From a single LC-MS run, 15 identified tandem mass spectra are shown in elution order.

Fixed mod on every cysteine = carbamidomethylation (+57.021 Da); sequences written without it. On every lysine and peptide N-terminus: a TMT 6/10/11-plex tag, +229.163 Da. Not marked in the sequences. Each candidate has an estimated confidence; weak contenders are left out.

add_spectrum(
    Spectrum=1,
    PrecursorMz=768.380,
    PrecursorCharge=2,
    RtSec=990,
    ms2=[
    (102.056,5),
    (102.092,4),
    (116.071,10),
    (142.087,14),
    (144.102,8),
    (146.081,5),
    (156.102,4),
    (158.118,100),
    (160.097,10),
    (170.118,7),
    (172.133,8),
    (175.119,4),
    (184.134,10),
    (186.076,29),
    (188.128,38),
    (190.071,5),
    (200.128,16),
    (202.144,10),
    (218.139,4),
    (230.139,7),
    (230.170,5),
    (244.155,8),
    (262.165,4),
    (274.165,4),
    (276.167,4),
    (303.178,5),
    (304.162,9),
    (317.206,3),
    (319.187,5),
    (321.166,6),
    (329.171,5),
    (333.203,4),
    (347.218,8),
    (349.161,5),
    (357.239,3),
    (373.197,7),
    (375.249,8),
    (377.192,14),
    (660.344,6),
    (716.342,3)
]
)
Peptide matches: {"SVEDAEDRETR": 0.90}
Bonds covered: 4 of 10; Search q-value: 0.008
Labelled peaks:
- 175.119: y1
- 276.167: y2
- 317.206: b1
- 660.344: b4
- 102.056: Imm-E
- 230.170: intact tag

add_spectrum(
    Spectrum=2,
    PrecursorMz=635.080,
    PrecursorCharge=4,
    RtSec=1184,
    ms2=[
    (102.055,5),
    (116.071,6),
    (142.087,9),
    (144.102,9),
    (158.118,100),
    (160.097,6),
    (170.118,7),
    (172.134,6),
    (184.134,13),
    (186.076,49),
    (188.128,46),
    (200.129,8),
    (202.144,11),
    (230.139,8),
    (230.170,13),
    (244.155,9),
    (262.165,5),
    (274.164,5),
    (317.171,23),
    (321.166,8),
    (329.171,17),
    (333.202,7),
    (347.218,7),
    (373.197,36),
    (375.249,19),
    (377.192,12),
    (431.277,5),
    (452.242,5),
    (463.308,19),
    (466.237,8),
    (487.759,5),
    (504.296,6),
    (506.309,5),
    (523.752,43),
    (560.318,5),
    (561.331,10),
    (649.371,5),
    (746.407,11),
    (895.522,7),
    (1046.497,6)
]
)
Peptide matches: {"SREEAEDPSADKDADSK": 0.90}
Bonds covered: 5 of 16; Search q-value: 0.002
Labelled peaks:
- 463.308: y2
- 649.371: y4
- 561.331: y6(2+)
- 746.407: y10(2+)
- 466.237: b6(2+)
- 1046.497: b7
- 523.752: b7(2+)
- 102.055: Imm-E
- 230.170: intact tag

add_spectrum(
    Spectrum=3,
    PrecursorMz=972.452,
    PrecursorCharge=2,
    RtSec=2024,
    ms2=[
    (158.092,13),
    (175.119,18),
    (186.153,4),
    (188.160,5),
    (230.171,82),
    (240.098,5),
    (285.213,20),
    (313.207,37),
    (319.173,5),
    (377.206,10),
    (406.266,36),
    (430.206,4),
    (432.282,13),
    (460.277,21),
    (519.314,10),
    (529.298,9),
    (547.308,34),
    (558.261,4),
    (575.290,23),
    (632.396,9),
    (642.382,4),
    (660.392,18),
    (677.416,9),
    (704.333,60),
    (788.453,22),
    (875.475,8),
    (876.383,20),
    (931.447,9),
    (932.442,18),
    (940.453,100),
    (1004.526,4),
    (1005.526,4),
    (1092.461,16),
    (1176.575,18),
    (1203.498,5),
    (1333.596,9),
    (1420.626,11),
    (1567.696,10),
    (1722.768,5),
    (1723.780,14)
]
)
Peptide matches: {"M(ox)FSLQSEGDEQQGSR": 0.99}
Bonds covered: 9 of 14; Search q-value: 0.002
Labelled peaks:
- 175.119: y1
- 319.173: y3
- 575.290: y5
- 704.333: y6
- 876.383: y8
- 1092.461: y10
- 1333.596: y12
- 1420.626: y13
- 1567.696: y14
- 377.206: b1
- 158.092: y1-NH3
- 430.206: y4-NH3
- 558.261: y5-NH3
- 1203.498: y11-NH3
- 460.277: b2-CH4SO
- 547.308: b3-CH4SO
- 660.392: b4-CH4SO
- 788.453: b5-CH4SO
- 1004.526: b7-CH4SO
- 1176.575: b9-CH4SO
- 940.453: parent-CH4SO(2+)
- 230.171: intact tag
- 1005.526: b7-CH4SO+i

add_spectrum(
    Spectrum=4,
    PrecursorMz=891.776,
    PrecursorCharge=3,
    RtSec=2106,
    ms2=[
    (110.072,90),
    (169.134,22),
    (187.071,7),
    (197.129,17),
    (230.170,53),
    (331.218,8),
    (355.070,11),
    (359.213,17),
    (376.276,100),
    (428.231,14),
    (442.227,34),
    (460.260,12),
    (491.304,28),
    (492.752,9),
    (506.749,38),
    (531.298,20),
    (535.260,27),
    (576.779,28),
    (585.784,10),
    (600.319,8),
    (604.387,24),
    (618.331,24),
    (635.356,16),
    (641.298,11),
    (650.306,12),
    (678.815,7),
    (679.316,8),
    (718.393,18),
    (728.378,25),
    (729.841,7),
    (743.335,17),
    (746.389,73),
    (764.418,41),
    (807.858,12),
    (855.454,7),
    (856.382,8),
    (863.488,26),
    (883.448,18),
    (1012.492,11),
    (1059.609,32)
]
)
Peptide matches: {"ETASQHEGTEGEEPVVCLDK": 0.99}
Bonds covered: 19 of 19; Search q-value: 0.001
Labelled peaks:
- 376.276: y1
- 491.304: y2
- 604.387: y3
- 764.418: y4
- 863.488: y5
- 1059.609: y7
- 359.213: b1
- 460.260: b2
- 531.298: b3
- 618.331: b4
- 746.389: b5
- 883.448: b6
- 442.227: b6(2+)
- 1012.492: b7
- 506.749: b7(2+)
- 535.260: b8(2+)
- 585.784: b9(2+)
- 650.306: b10(2+)
- 678.815: b11(2+)
- 743.335: b12(2+)
- 807.858: b13(2+)
- 856.382: b14(2+)
- 600.319: b4-H2O
- 728.378: b5-H2O
- 576.779: b9-H2O(2+)
- 641.298: b10-H2O(2+)
- 331.218: a1
- 718.393: a5
- 855.454: a6
- 169.134: int. PV-CO
- 187.071: int. EG
- 197.129: int. PV
- 110.072: Imm-H
- 230.170: intact tag
- 679.316: b11(2+)+i

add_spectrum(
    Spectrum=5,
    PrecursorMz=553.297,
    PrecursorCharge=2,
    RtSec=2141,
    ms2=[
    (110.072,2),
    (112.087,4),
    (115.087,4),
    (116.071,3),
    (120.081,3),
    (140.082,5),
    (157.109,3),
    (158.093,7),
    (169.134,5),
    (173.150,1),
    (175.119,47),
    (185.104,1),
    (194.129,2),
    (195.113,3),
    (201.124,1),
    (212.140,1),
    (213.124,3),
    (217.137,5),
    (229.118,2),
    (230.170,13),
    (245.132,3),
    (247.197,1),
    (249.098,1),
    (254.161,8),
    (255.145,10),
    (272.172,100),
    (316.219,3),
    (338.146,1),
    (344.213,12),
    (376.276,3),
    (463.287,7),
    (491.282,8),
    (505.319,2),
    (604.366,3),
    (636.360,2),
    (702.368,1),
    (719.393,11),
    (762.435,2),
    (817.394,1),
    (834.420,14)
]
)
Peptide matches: {"NFLDDPR": 0.98}
Bonds covered: 6 of 6; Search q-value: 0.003
Labelled peaks:
- 175.119: y1
- 272.172: y2
- 344.213: b1
- 491.282: b2
- 604.366: b3
- 719.393: b4
- 834.420: b5
- 157.109: y1-H2O
- 158.093: y1-NH3
- 254.161: y2-H2O
- 255.145: y2-NH3
- 702.368: b4-NH3
- 817.394: b5-NH3
- 316.219: a1
- 463.287: a2
- 201.124: int. LD-CO
- 229.118: int. LD
- 112.087: Imm-R-NH3
- 120.081: Imm-F
- 230.170: intact tag

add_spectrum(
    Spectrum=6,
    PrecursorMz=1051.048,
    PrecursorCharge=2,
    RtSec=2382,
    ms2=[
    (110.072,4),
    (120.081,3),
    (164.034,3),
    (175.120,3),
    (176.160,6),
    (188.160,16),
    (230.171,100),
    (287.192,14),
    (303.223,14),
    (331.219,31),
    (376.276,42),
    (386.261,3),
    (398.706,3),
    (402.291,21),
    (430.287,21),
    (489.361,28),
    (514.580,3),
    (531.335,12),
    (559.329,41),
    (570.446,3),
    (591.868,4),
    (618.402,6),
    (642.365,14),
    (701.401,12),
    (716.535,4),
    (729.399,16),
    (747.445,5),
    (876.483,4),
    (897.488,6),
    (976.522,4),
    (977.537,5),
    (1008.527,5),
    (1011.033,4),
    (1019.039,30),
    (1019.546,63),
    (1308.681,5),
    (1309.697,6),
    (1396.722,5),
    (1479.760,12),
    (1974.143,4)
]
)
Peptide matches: {"TVEM(ox)SPAYTEEELK": 0.99}
Bonds covered: 10 of 13; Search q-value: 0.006
Labelled peaks:
- 376.276: y1
- 489.361: y2
- 618.402: y3
- 747.445: y4
- 876.483: y5
- 977.537: y6
- 1308.681: y9
- 331.219: b1
- 430.287: b2
- 559.329: b3
- 642.365: b4-CH4SO
- 729.399: b5-CH4SO
- 897.488: b7-CH4SO
- 303.223: a1
- 402.291: a2
- 531.335: a3
- 1019.039: parent-CH4SO(2+)
- 230.171: intact tag
- 1019.546: parent-CH4SO(2+)+i

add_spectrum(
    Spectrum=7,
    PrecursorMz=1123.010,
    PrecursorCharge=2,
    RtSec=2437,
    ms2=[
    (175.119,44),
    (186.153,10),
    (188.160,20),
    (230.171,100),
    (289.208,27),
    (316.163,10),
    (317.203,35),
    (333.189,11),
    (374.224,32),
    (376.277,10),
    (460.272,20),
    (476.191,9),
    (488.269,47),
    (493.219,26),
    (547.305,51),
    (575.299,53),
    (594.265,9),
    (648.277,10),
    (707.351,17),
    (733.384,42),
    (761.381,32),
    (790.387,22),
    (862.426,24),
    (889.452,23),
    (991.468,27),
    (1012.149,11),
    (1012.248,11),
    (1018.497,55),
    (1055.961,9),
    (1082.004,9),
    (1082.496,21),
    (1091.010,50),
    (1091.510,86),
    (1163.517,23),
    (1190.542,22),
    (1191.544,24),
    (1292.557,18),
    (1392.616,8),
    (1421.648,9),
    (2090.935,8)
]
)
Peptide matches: {"SGNSWTEGDEVM(ox)LTCSAR": 0.99}
Bonds covered: 14 of 17; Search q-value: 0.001
Labelled peaks:
- 175.119: y1
- 333.189: y3
- 493.219: y4
- 594.265: y5
- 707.351: y6
- 1082.496: y9
- 317.203: b1
- 374.224: b2
- 488.269: b3
- 575.299: b4
- 761.381: b5
- 862.426: b6
- 991.468: b7
- 1163.517: b9
- 1292.557: b10
- 316.163: y3-NH3
- 476.191: y4-NH3
- 790.387: y7-CH4SO
- 889.452: y8-CH4SO
- 1018.497: y9-CH4SO
- 1190.542: y11-CH4SO
- 289.208: a1
- 460.272: a3
- 547.305: a4
- 733.384: a5
- 1091.010: parent-CH4SO(2+)
- 230.171: intact tag
- 1091.510: parent-CH4SO(2+)+i
- 1191.544: y11-CH4SO+i

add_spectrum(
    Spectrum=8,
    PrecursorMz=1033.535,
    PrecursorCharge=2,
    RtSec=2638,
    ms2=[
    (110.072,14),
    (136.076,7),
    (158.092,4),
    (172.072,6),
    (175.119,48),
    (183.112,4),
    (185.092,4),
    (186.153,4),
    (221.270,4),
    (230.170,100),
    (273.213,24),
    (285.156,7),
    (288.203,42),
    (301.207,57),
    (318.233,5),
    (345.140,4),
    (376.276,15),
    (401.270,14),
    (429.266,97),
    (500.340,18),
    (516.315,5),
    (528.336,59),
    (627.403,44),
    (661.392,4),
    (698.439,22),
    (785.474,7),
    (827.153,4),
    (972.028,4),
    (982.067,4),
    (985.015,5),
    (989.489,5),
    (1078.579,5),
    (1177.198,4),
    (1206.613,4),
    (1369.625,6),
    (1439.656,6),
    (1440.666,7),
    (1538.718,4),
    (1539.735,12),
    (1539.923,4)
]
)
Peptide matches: {"AQVVASYEETNEVEIR": 0.99}
Bonds covered: 11 of 15; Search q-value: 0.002
Labelled peaks:
- 175.119: y1
- 288.203: y2
- 516.315: y4
- 989.489: y8
- 1439.656: y12
- 301.207: b1
- 429.266: b2
- 528.336: b3
- 627.403: b4
- 698.439: b5
- 785.474: b6
- 1206.613: b9
- 158.092: y1-NH3
- 273.213: a1
- 401.270: a2
- 500.340: a3
- 345.140: int. ETN
- 136.076: Imm-Y
- 230.170: intact tag
- 1440.666: y12+i

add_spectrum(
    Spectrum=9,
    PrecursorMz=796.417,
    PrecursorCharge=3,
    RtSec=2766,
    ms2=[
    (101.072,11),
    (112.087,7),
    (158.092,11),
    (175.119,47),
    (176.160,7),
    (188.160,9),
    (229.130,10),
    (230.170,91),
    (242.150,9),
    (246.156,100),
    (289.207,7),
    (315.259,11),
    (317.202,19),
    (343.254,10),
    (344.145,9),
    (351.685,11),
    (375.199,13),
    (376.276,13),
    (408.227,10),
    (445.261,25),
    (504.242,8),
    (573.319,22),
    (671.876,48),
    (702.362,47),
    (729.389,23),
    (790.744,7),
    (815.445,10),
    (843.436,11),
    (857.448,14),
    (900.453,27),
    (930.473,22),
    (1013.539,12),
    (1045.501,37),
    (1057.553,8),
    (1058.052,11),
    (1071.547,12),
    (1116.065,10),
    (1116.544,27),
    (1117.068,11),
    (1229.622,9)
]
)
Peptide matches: {"SQQELDDALQIGSLREEAR": 0.99}
Bonds covered: 13 of 18; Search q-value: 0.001
Labelled peaks:
- 175.119: y1
- 246.156: y2
- 375.199: y3
- 504.242: y4
- 671.876: y12(2+)
- 729.389: y13(2+)
- 317.202: b1
- 445.261: b2
- 573.319: b3
- 702.362: b4
- 815.445: b5
- 930.473: b6
- 1045.501: b7
- 1116.544: b8
- 1229.622: b9
- 1071.547: b17(2+)
- 158.092: y1-NH3
- 229.130: y2-NH3
- 900.453: y8-NH3
- 1013.539: y9-NH3
- 289.207: a1
- 790.744: parent-NH3(3+)
- 242.150: int. LQ
- 344.145: int. LDD
- 101.072: Imm-Q
- 112.087: Imm-R-NH3
- 230.170: intact tag

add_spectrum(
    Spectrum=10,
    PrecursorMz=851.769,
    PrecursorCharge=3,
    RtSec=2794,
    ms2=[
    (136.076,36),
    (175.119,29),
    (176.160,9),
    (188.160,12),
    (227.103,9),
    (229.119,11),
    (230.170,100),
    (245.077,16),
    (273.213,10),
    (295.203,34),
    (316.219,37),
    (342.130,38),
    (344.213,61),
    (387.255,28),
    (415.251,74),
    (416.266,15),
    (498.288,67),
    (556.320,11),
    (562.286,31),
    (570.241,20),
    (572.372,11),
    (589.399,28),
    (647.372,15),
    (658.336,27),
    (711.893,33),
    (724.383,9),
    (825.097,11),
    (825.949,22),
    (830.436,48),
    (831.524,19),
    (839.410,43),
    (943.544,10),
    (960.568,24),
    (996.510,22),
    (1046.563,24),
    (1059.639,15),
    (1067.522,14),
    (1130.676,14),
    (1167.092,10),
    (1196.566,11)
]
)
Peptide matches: {"NAM(ox)PEDIDEYAVEIEGKR": 0.99}
Bonds covered: 12 of 17; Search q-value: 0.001
Labelled peaks:
- 175.119: y1
- 589.399: y3
- 295.203: y3(2+)
- 831.524: y5
- 416.266: y5(2+)
- 960.568: y6
- 1059.639: y7
- 1130.676: y8
- 647.372: y9(2+)
- 711.893: y10(2+)
- 825.949: y12(2+)
- 996.510: y15(2+)
- 344.213: b1
- 415.251: b2
- 562.286: b3
- 572.372: y3-NH3
- 943.544: y6-NH3
- 498.288: b3-CH4SO
- 724.383: b5-CH4SO
- 839.410: b6-CH4SO
- 1067.522: b8-CH4SO
- 1196.566: b9-CH4SO
- 316.219: a1
- 387.255: a2
- 830.436: parent-CH4SO(3+)
- 227.103: int. PE
- 229.119: int. DI
- 245.077: int. ED
- 342.130: int. PED
- 570.241: int. PEDID
- 136.076: Imm-Y
- 230.170: intact tag

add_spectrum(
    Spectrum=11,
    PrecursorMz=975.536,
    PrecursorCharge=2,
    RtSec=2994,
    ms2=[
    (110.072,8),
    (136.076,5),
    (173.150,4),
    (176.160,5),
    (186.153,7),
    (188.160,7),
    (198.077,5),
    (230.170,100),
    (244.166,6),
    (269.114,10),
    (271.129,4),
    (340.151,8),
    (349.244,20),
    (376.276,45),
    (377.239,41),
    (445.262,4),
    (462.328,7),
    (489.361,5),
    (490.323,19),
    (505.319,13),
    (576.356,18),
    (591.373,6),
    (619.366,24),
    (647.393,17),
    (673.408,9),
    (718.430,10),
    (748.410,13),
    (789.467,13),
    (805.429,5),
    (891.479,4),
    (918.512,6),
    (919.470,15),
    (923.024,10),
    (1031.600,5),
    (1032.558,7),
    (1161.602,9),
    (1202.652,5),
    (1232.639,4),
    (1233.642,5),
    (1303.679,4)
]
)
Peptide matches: {"FLEEGNLEAAAAEK": 0.99}
Bonds covered: 13 of 13; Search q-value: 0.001
Labelled peaks:
- 376.276: y1
- 505.319: y2
- 576.356: y3
- 647.393: y4
- 718.430: y5
- 789.467: y6
- 918.512: y7
- 1031.600: y8
- 1202.652: y10
- 377.239: b1
- 490.323: b2
- 619.366: b3
- 748.410: b4
- 805.429: b5
- 919.470: b6
- 1032.558: b7
- 1161.602: b8
- 1232.639: b9
- 1303.679: b10
- 349.244: a1
- 462.328: a2
- 591.373: a3
- 891.479: a6
- 230.170: intact tag
- 1233.642: b9+i

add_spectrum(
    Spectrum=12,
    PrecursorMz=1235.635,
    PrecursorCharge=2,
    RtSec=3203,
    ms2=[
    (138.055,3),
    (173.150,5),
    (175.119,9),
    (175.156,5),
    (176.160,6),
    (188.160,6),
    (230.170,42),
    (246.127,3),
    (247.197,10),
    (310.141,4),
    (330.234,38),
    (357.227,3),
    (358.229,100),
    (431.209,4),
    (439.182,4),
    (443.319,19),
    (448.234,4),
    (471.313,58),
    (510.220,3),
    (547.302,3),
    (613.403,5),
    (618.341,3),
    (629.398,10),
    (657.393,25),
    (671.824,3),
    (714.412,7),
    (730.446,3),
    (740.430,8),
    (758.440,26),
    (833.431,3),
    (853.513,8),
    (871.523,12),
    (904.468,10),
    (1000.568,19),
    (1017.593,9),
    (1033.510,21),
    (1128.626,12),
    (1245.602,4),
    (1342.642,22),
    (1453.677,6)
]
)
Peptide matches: {"QIWTLEQPPDEAGSAAVCLR": 0.99}
Bonds covered: 15 of 19; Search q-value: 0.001
Labelled peaks:
- 175.119: y1
- 448.234: y3
- 547.302: y4
- 618.341: y5
- 833.431: y8
- 904.468: y9
- 1033.510: y10
- 1245.602: y12
- 1342.642: y13
- 671.824: y13(2+)
- 358.229: b1
- 471.313: b2
- 657.393: b3
- 758.440: b4
- 871.523: b5
- 1000.568: b6
- 1128.626: b7
- 431.209: y3-NH3
- 1453.677: y14-NH3
- 740.430: b4-H2O
- 853.513: b5-H2O
- 330.234: a1
- 443.319: a2
- 629.398: a3
- 730.446: a4
- 310.141: int. PPD
- 439.182: int. PPDE
- 510.220: int. PPDEA
- 230.170: intact tag

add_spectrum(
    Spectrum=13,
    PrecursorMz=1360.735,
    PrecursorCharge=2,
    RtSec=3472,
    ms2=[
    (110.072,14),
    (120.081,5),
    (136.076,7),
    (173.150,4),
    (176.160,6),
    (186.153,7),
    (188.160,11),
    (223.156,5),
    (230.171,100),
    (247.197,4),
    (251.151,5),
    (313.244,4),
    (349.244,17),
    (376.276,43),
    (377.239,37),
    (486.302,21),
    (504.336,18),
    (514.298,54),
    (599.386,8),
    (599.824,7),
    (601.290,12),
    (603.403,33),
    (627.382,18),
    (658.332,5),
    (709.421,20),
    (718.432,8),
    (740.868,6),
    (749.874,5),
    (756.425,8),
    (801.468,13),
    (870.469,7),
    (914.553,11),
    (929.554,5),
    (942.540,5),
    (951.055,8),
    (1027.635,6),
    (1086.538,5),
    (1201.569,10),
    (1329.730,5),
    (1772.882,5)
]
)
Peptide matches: {"FHIENTDDLTTLIIM(ox)DVQK": 0.99}
Bonds covered: 11 of 18; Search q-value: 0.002
Labelled peaks:
- 376.276: y1
- 504.336: y2
- 603.403: y3
- 718.432: y4
- 377.239: b1
- 514.298: b2
- 627.382: b3
- 756.425: b4
- 870.469: b5
- 1086.538: b7
- 1201.569: b8
- 801.468: y5-CH4SO
- 914.553: y6-CH4SO
- 1027.635: y7-CH4SO
- 749.874: b11-H2O(2+)
- 349.244: a1
- 486.302: a2
- 599.386: a3
- 223.156: int. HI-CO
- 251.151: int. HI
- 110.072: Imm-H
- 120.081: Imm-F
- 230.171: intact tag

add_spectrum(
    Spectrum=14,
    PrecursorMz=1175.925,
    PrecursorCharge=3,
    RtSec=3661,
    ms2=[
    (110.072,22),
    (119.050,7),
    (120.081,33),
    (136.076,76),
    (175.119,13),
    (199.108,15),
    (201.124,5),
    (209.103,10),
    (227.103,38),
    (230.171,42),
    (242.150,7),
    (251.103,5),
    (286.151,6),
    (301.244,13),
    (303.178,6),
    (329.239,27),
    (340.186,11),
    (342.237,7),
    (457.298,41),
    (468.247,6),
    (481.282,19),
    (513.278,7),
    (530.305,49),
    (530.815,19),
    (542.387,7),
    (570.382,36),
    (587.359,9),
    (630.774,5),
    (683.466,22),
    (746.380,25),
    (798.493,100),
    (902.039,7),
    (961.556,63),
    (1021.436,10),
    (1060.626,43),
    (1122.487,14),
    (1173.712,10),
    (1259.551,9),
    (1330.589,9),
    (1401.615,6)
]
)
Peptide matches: {"VQLLDYVISSFYPEIQAAHTCDTDNIQR": 0.99}
Bonds covered: 17 of 27; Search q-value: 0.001
Labelled peaks:
- 175.119: y1
- 303.178: y2
- 530.305: y4
- 746.380: y6
- 1021.436: y8
- 1122.487: y9
- 1259.551: y10
- 1330.589: y11
- 1401.615: y12
- 329.239: b1
- 457.298: b2
- 570.382: b3
- 683.466: b4
- 798.493: b5
- 961.556: b6
- 1060.626: b7
- 1173.712: b8
- 286.151: y2-NH3
- 513.278: y4-NH3
- 301.244: a1
- 542.387: a3
- 199.108: int. PE-CO
- 201.124: int. IS
- 209.103: int. AH
- 227.103: int. PE
- 242.150: int. QL
- 340.186: int. PEI
- 468.247: int. PEIQ
- 110.072: Imm-H
- 120.081: Imm-F
- 136.076: Imm-Y
- 230.171: intact tag

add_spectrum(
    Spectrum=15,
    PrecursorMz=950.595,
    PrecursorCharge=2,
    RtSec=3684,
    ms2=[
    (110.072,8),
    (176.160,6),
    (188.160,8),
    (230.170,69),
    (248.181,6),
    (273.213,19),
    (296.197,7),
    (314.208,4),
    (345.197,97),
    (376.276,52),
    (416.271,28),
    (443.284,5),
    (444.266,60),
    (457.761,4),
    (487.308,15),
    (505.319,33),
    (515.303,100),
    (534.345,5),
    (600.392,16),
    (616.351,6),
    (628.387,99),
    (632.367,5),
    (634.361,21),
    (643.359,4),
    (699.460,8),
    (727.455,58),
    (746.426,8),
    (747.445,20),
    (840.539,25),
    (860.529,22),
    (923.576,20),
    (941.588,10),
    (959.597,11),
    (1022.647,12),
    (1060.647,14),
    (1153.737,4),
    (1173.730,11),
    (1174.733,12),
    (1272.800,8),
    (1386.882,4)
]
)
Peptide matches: {"DVALVLTVLLEEK": 0.99}
Bonds covered: 12 of 12; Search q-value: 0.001
Labelled peaks:
- 376.276: y1
- 505.319: y2
- 634.361: y3
- 747.445: y4
- 860.529: y5
- 959.597: y6
- 1060.647: y7
- 1173.730: y8
- 1272.800: y9
- 345.197: b1
- 444.266: b2
- 515.303: b3
- 628.387: b4
- 727.455: b5
- 840.539: b6
- 941.588: b7
- 1153.737: b9
- 616.351: y3-H2O
- 923.576: b7-H2O
- 1022.647: b8-H2O
- 416.271: a2
- 487.308: a3
- 600.392: a4
- 699.460: a5
- 296.197: int. VLT-H2O
- 314.208: int. VLT
- 230.170: intact tag
- 1174.733: y8+i

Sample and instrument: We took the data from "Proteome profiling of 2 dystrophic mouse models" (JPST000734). Taxonomy: Mus musculus. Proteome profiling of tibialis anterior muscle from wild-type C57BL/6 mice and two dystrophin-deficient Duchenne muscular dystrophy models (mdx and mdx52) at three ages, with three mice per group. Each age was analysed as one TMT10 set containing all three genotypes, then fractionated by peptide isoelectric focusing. The sample: strain: C57BL/6 background; material: tibialis anterior muscle; health: mixed: healthy and Duchenne muscular dystrophy models; multiplexed genotypes: wild type, mdx, mdx52 (3 mice each); fraction: IEF fraction 26. The sample was digested using trypsin. The spectra come from Q Exactive, and fragmentation was by HCD.